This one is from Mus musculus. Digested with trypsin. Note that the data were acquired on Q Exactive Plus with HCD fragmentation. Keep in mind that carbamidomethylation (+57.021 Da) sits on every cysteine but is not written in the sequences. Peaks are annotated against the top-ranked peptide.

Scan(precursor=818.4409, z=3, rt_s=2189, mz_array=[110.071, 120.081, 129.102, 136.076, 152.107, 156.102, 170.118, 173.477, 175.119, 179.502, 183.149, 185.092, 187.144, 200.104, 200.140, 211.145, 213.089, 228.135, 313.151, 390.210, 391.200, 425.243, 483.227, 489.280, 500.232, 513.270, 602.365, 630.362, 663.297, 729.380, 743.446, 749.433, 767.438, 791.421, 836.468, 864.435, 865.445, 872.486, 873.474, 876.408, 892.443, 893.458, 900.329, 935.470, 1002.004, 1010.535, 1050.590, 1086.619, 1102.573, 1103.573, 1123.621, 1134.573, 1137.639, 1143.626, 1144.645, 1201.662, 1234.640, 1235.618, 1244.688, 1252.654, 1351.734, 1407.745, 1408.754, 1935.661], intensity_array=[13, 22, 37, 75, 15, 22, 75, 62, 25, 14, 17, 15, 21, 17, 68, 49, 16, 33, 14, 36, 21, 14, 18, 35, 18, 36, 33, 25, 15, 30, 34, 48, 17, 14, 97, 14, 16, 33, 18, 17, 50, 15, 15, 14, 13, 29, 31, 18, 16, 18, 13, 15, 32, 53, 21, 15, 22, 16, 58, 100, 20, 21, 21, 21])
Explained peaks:
- y1, 175.119
- y3, 390.210
- y4, 489.280
- y5, 602.365
- y6, 749.433
- y7, 836.468
- y8, 1050.590
- y9, 1137.639
- y10, 1252.654
- y11, 1351.734
- b7, 729.380
- b8, 892.443
- b10, 1102.573
- b11, 1201.662
- y10-H2O, 1234.640
- y10-NH3, 1235.618
- y19-H2O++, 1103.573
- internal-PLVD, 425.243
- internal-PDSSIY, 663.297
- Imm-F, 120.081
- Imm-Y, 136.076
Ranked matches:
1) TKPDSSIYPLVDSK(hib)SFLVQSR (confidence 90%)
Mods: hydroxyisobutyrylation on K14 | Intensity explained: 41% | Cleavages seen: 12 of 20 | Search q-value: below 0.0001 | From protein: Serine/arginine repetitive matrix protein 2 (Srrm2, Q8BTI8) | Measured neutral mass: 2452.301 Da